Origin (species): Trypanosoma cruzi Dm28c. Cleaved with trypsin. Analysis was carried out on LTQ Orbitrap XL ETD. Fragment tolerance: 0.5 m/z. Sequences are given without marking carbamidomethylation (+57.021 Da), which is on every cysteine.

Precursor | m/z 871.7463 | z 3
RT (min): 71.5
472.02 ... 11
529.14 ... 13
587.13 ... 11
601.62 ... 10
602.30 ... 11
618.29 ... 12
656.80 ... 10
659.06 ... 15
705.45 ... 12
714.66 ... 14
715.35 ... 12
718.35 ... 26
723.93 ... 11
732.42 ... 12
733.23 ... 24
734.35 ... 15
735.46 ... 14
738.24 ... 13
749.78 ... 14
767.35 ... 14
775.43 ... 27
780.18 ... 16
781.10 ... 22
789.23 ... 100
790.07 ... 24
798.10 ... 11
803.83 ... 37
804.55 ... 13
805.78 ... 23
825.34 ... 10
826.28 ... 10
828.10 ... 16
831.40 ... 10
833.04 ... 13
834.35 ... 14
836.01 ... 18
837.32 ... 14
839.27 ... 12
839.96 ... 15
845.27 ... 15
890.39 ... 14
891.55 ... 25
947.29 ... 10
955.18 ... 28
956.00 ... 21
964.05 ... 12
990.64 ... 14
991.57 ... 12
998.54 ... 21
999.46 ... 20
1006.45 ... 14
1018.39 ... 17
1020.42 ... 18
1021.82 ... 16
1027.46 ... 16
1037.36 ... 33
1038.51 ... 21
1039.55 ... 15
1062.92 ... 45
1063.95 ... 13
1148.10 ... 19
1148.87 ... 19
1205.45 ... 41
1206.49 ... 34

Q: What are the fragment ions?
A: 618.29 is y6, 705.45 is y7 +S, 890.39 is y9 +GQ, 1037.36 is y10 +F, 964.05 is y17(2+), 834.35 is b8, 990.64 is b9 +R, 659.06 is b12(2+) +PDN, 732.42 is b13(2+) +F, 789.23 is b14(2+) +I, 998.54 is b18(2+), 1062.92 is b20(2+) +GA, 1148.10 is b22(2+) +GN, 1205.45 is b23(2+) +N, 955.18 is b17(2+) or y17-H2O(2+), 1020.42 is y18(2+) or y10-NH3, 1038.51 is y10 13C

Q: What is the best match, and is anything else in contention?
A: AGPYGQIFRPDNFIFGQSGAGNNW (firm)

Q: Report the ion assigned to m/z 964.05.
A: m/z 964.05, ion y17(2+), the last 17 residues (FRPDNFIFGQSGAGNNW), charge 2+.

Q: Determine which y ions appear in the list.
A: y6, y7, y9, y10 and y17.

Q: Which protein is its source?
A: Tubulin beta chain (P08562), residues 78 to 101 (shared; other genes: 16).